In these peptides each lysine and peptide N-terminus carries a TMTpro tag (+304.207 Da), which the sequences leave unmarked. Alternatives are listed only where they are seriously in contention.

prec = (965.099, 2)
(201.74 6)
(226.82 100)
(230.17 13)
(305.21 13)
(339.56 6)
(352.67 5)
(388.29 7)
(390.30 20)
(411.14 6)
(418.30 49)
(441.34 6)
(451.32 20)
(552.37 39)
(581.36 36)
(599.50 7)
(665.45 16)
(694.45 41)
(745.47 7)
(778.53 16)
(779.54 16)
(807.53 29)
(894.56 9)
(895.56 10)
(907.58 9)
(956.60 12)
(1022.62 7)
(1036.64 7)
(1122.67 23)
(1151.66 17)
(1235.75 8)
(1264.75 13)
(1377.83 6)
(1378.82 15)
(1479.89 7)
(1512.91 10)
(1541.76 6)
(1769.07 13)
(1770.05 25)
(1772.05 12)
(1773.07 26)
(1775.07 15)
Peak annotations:
451.32: y1 +K
552.37: y2 +T
665.45: y3 +L
778.53: y4 +L
907.58: y5 +E
1122.67: y7 +SQ
1235.75: y8 +L
418.30: b1 +L
581.36: b2 +Y
694.45: b3 +L
807.53: b4 +L
894.56: b5 +S
1022.62: b6 +Q
1151.66: b7 +E
1264.75: b8 +L
1377.83: b9 +L
390.30: a1
779.54: a4
956.60: p-NH3++
305.21: intact tag
895.56: b5 M+1
ID: LYLLSQELLTK
Est. probability: 99%
Molecular formula: C78[13C]14H155N15[15N]4O24
Monoisotopic mass: 1928.1843 Da
Matched intensity: 58%
Bond coverage: 10 of 10
From protein: GTP cyclohydrolase FolE2 (folE2, Q6MKE9)
Protein positions: 67-77

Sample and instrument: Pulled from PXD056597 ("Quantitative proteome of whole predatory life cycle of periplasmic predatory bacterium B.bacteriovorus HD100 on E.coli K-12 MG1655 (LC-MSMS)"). The sample derives from Bdellovibrio bacteriovorus HD100. The sample: strain: HD100 and K-12 MG1655; material: cell pellet; genotype: wild type; medium: Ca/HEPES buffer. The peptides result from digestion with trypsin. The data come from Orbitrap Fusion Lumos.